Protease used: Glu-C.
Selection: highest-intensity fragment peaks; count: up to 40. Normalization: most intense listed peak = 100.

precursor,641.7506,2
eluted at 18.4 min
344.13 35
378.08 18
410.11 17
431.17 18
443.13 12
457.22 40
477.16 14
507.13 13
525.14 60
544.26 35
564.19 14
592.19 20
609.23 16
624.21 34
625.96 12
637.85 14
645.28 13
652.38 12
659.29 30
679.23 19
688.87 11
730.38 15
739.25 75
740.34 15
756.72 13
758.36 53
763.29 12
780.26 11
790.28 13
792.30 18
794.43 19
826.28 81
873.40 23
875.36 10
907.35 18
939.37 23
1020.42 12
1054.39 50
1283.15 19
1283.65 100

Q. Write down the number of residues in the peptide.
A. Residues: 11.

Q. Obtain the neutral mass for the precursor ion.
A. That works out to 1281.487 Da: (m/z − 1.00728) × 2.

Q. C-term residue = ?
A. E, that is, glutamate.

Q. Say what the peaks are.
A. 507.13 (y4-H2O+), 525.14 (y4+), 544.26 (b5+), 624.21 (y5+), 659.29 (b6+), 739.25 (y6+), 740.34 (b7-H2O+), 758.36 (b7+), 826.28 (y7+), 875.36 (y8-CH4SO+), 939.37 (y8+), 1020.42 (b9+), 1054.39 (y9+)

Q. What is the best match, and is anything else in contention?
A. DIDLSDVDM[+15.9949]DE (very strong)

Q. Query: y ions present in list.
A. y4, y5, y6, y7, y8 and y9.

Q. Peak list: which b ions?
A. b5, b6, b7 and b9.

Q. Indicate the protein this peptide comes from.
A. protein disulfide-isomerase (CELE_Y49E10.4, Q9XTU8), residues 422 to 432.

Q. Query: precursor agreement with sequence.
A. -4.0 ppm, based on a calculated m/z of 641.7532.